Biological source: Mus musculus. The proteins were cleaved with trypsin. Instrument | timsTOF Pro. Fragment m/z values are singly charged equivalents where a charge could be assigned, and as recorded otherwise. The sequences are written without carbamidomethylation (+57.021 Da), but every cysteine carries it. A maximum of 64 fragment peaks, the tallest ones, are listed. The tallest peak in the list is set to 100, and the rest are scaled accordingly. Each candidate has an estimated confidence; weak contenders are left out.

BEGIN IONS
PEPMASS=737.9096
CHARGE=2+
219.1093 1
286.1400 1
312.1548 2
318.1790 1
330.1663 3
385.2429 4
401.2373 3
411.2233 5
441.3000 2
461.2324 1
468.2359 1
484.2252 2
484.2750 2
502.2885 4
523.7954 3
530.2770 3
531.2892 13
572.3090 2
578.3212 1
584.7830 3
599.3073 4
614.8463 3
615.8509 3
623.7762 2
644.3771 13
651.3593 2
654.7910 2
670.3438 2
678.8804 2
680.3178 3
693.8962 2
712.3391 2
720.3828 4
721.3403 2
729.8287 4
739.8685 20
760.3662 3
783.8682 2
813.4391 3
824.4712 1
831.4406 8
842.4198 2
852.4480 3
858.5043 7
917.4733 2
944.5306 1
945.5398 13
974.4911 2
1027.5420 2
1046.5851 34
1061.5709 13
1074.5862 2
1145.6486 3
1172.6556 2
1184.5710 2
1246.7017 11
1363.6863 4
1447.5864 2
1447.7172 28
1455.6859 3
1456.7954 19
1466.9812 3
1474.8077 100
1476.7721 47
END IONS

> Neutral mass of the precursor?
That works out to 1473.805 Da: (m/z − 1.00728) × 2.

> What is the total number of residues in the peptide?
12 amino acid residues.

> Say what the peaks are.
- y4, 531.2892
- y5, 644.3771
- y6, 858.5043
- y7, 945.5398
- y8, 1046.5851
- y8++, 523.7954
- y9, 1145.6486
- y10, 1246.7017
- b3, 330.1663
- b5, 530.2770
- b7, 831.4406
- b8, 944.5306
- y10-H2O++, 614.8463
- b3-H2O, 312.1548
- b4-H2O, 411.2233
- b6-H2O, 599.3073
- b7-H2O, 813.4391
- a5, 502.2885
- precursor, 1474.8077

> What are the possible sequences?
- LDTVTSK[hydroxyisobutyryl]IELNR | high

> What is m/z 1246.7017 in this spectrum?
The m/z 1246.7017 peak is y10, meaning the last 10 residues (TVTSKIELNR), charge 1+.

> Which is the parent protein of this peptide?
DNA repair protein RAD50 (Rad50, P70388), residues 839 to 850.

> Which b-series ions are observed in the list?
b3, b5, b7 and b8.

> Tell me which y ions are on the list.
y4, y5, y6, y7, y8, y9 and y10.